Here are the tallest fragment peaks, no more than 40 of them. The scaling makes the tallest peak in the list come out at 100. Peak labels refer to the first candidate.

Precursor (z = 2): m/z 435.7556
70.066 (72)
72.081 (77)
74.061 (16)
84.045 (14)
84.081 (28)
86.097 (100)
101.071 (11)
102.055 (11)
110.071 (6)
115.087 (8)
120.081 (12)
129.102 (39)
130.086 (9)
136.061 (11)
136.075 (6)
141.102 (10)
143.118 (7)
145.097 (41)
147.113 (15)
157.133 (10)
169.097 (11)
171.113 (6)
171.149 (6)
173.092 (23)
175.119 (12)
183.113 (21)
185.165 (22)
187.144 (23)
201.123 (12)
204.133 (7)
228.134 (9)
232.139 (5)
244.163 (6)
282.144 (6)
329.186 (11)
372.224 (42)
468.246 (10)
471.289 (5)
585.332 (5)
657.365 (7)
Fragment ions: 86.097: immonium L/I | 72.081: immonium V | 70.066: immonium P | 372.224: y4 | 145.097: a2 | 129.102: y1-18 | 84.081: immonium K-17 | 173.092: b2 | 74.061: a1 | 147.113: y1 | 169.097: int PA | 141.102: int PA-28 | 228.134: int IN | 130.086: y1-17 | 204.133: y2 | 585.332: y6 | 471.289: y5
Proposed sequence: TAINVPAGK - confident
PTMs: none; Chemical formula: C38H67N11O12; Calculated mass: 869.4971 Da; Mass error: -0.5 ppm; Intensity explained: 68%; Bond coverage: 6 of 8; Protein: 3-dehydroquinate synthase (PANT1444_LOCUS4049, A0A7S0E569); Observed mass: 869.497 Da; Order not fixed by the main ion series: T1-A2, P6-A7

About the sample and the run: Sample conditions: method: Q Exactive HF. enzyme=trypsin. The technique used to fragment the peptides was HCD.